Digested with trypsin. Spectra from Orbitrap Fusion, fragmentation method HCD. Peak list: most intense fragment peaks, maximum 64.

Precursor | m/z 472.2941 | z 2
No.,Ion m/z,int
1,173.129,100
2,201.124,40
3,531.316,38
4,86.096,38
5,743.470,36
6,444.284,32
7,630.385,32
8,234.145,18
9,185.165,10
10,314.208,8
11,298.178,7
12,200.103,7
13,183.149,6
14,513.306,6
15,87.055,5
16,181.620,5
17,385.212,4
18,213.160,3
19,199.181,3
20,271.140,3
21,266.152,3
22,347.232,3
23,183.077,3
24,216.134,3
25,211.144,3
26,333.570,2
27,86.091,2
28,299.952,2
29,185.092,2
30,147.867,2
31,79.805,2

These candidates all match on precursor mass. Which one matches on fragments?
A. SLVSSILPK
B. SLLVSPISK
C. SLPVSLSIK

SLLVSPISK, candidate B. b and y ion matches: 2 for A, 8 for B and 4 for C.

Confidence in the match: very strong
Peak annotations:
mz,ion
86.10,immonium L/I
173.13,a2
183.15,int. PI-CO
185.09,int. SP
185.17,int. LV-CO
201.12,b2
211.14,int. PI
213.16,int. LV
216.13,y2-H2O
234.15,y2
298.18,int. SPI
314.21,b3
347.23,y3
385.21,int. SPIS
444.28,y4
513.31,y5-H2O
531.32,y5
630.39,y6
743.47,y7